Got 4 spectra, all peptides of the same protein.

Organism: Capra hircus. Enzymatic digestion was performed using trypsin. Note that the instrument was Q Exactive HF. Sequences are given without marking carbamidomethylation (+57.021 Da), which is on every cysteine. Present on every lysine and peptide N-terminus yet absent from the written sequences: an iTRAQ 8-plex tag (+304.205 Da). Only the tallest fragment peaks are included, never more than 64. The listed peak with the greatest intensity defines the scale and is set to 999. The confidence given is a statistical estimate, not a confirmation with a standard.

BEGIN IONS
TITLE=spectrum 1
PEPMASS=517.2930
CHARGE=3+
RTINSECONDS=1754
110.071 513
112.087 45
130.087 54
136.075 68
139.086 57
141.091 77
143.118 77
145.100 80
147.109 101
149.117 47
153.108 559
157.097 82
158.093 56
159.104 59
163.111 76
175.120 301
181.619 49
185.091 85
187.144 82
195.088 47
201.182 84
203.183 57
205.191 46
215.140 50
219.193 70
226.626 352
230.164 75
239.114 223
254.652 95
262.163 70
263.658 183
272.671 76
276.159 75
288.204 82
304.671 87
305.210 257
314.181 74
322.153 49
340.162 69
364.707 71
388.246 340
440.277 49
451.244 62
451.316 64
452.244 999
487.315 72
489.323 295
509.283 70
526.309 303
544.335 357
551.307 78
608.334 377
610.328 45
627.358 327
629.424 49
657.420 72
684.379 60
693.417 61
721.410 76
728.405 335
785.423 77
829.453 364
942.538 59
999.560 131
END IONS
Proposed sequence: M[Oxidation]VGLTTTHTLR (confidence 0.99)
Fragment ions: 110.07 -> H immonium, 112.09 -> R-17 immonium, 157.10 -> int(VG), 158.09 -> y1-17, 175.12 -> y1, 187.14 -> int(LT-28), 215.14 -> int(LT), 239.11 -> int(TH), 254.65 -> y4-18(2+), 263.66 -> y4(2+), 288.20 -> y2, 305.21 -> cleaved tag, 314.18 -> y5(2+), 322.15 -> int(TTH-18), 340.16 -> int(TTH), 364.71 -> y6(2+), 452.24 -> b1, 487.32 -> b2-64, 509.28 -> y4-17, 526.31 -> y4, 551.31 -> b2, 608.33 -> b3, 610.33 -> y5-17, 627.36 -> y5, 657.42 -> b4-64, 721.41 -> b4, 728.41 -> y6, 829.45 -> y7, 942.54 -> y8, 999.56 -> y9

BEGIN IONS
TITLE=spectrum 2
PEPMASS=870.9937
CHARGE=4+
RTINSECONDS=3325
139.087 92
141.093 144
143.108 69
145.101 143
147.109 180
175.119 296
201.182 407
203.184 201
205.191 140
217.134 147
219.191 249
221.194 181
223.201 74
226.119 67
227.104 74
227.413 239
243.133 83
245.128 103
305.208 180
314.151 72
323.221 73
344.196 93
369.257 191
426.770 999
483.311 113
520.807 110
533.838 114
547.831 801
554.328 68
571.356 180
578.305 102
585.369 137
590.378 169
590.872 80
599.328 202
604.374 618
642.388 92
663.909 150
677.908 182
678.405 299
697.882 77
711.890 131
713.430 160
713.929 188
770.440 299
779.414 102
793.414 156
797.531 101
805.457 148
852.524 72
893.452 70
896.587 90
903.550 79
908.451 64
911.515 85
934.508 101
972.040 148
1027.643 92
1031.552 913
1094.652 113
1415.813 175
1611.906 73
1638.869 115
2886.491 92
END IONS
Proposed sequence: KDLELFANPFSFKPEYAPISVR (confidence 0.99)
Fragment ions: 175.12 -> y1, 217.13 -> int(PF-28), 243.13 -> int(LE), 245.13 -> int(PF), 305.21 -> cleaved tag, 344.20 -> y3-17, 369.26 -> b1(2+), 426.77 -> b2(2+), 483.31 -> b3(2+), 547.83 -> b4(2+), 554.33 -> y5-17, 571.36 -> y5, 604.37 -> b5(2+), 642.39 -> y6, 677.91 -> b6(2+), 678.41 -> b6(2+) iso1, 713.43 -> b7(2+), 713.93 -> b7(2+) iso1, 770.44 -> b8(2+), 805.46 -> y7, 852.52 -> b2, 911.52 -> int(PFSFK), 934.51 -> y8, 1031.55 -> y9, 1094.65 -> b4

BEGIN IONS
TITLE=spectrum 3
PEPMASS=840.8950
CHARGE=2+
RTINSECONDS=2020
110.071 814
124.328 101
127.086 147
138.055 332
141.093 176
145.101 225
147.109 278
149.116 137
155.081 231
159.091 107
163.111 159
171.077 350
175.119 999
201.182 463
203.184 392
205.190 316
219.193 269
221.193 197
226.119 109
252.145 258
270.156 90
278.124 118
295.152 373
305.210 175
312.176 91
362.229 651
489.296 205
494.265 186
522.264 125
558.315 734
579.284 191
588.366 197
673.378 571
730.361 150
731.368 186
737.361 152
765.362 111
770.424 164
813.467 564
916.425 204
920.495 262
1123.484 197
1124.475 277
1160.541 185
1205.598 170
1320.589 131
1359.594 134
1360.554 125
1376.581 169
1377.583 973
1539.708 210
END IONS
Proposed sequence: GCGWGEGDFVHR (confidence 0.99)
Fragment ions: 110.07 -> H immonium, 159.09 -> W immonium, 175.12 -> y1, 295.15 -> y2-17, 305.21 -> cleaved tag, 312.18 -> y2, 362.23 -> b1, 494.27 -> a2, 522.26 -> b2, 558.32 -> y4, 579.28 -> b3, 730.36 -> y6, 765.36 -> b4, 916.43 -> y8, 1123.48 -> b8

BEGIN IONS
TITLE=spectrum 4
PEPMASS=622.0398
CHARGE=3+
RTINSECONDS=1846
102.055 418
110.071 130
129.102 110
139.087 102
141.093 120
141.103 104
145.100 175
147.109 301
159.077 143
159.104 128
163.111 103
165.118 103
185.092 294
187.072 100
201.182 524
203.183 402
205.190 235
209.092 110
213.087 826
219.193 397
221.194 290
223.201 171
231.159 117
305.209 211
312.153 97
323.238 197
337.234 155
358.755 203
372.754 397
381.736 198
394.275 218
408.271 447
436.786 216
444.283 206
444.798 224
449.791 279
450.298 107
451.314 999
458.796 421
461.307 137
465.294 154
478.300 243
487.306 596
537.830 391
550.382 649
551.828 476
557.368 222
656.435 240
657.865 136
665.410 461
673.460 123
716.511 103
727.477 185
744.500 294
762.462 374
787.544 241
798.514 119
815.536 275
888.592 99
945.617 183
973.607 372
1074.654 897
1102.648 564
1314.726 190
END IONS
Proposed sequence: RLVAATGEPDVK (confidence 0.99)
Fragment ions: 102.06 -> E immonium, 159.08 -> int(TG), 185.09 -> int(PD-28), 187.07 -> int(GE), 213.09 -> int(PD), 231.16 -> b1(2+), 305.21 -> cleaved tag, 312.15 -> int(PDV), 337.23 -> b3(2+), 372.75 -> b4(2+), 381.74 -> y4(2+), 408.27 -> b5(2+), 449.79 -> b6-18(2+), 451.31 -> y1, 458.80 -> b6(2+), 461.31 -> b1, 478.30 -> b7-18(2+), 487.31 -> b7(2+), 550.38 -> y2, 551.83 -> b8(2+), 557.37 -> b2-17, 656.44 -> b3-17, 657.87 -> b10(2+), 665.41 -> y3, 673.46 -> b3, 727.48 -> b4-17, 744.50 -> b4, 762.46 -> y4, 787.54 -> a5, 798.51 -> b5-17, 815.54 -> b5, 973.61 -> b7, 1074.65 -> a8, 1102.65 -> b8, 1314.73 -> b10

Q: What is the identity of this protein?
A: EPM2A interacting protein 1 (EPM2AIP1, A0A452DST6).

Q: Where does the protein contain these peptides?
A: RLVAATGEPDVK (44-55), GCGWGEGDFVHR (113-124), MVGLTTTHTLR (242-252), KDLELFANPFSFKPEYAPISVR (484-505).

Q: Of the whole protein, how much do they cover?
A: 57/608 residues (9%).